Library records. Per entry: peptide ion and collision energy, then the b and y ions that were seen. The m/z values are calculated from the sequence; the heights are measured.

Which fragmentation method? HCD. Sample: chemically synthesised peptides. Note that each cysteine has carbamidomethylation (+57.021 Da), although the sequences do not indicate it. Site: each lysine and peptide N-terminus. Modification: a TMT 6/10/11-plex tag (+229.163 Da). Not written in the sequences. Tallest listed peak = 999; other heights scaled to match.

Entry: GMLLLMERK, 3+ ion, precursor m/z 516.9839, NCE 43
> 266.692 | 190 "y2++"
> 287.192 | 110 "b1"
> 331.213 | 20 "y3++"
> 376.276 | 410 "y1"
> 396.734 | 30 "y4++"
> 418.232 | 390 "b2"
> 453.276 | 40 "y5++"
> 509.818 | 30 "y6++"
> 531.316 | 799 "b3"
> 566.360 | 60 "y7++"
> 587.338 | 50 "b8++"
> 631.880 | 40 "y8++"
> 644.400 | 999 "b4"
> 757.484 | 250 "b5"
> 792.460 | 40 "y4"
> 888.525 | 150 "b6"
> 905.544 | 50 "y5"
> 1017.567 | 40 "b7"
> 1018.628 | 40 "y6"
> 1131.712 | 20 "y7"

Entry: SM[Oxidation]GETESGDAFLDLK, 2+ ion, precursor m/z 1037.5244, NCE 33
> 317.202 | 160 "b1"
> 376.276 | 350 "y1"
> 464.238 | 40 "b2"
> 489.360 | 999 "y2"
> 604.387 | 180 "y3"
> 650.302 | 80 "b4"
> 717.471 | 120 "y4"
> 751.349 | 20 "b5"
> 864.539 | 100 "y5"
> 880.392 | 80 "b6"
> 935.576 | 380 "y6"
> 1050.603 | 40 "y7"
> 1107.625 | 120 "y8"
> 1139.472 | 140 "b9"
> 1194.657 | 120 "y9"
> 1210.510 | 50 "b10"
> 1323.699 | 50 "y10"
> 1357.578 | 40 "b11"
> 1424.747 | 80 "y11"
> 1470.662 | 20 "b12"
> 1585.689 | 80 "b13"
> 1610.811 | 50 "y13"

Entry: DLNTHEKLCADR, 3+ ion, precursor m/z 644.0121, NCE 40
> 175.119 | 999 "y1"
> 290.146 | 40 "y2"
> 345.197 | 470 "b1"
> 361.183 | 80 "y3"
> 405.719 | 70 "b5++"
> 458.281 | 140 "b2"
> 470.240 | 70 "b6++"
> 496.281 | 110 "y6++"
> 521.214 | 120 "y4"
> 560.803 | 70 "y7++"
> 572.324 | 300 "b3"
> 629.332 | 180 "y8++"
> 634.298 | 140 "y5"
> 648.869 | 90 "b7++"
> 673.372 | 250 "b4"
> 679.856 | 70 "y9++"
> 705.411 | 40 "b8++"
> 736.878 | 80 "y10++"
> 785.427 | 40 "b9++"
> 793.420 | 170 "y11++"
> 810.431 | 110 "b5"
> 820.945 | 30 "b10++"
> 878.459 | 240 "b11++"
> 939.473 | 90 "b6"
> 991.556 | 70 "y6"
> 1120.598 | 70 "y7"
> 1257.657 | 50 "y8"

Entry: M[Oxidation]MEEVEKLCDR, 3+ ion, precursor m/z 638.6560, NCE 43
> 175.119 | 999 "y1"
> 290.146 | 90 "y2"
> 377.206 | 60 "b1"
> 450.177 | 100 "y3"
> 460.763 | 190 "y5++"
> 508.246 | 30 "b2"
> 525.284 | 40 "y6++"
> 563.261 | 100 "y4"
> 574.818 | 170 "y7++"
> 637.289 | 30 "b3"
> 639.340 | 110 "y8++"
> 703.861 | 80 "y9++"
> 732.896 | 20 "b8++"
> 769.381 | 120 "y10++"
> 920.518 | 30 "y5"
> 1049.561 | 40 "y6"
> 1148.630 | 20 "y7"
> 1277.672 | 20 "y8"
> 1537.755 | 50 "y10"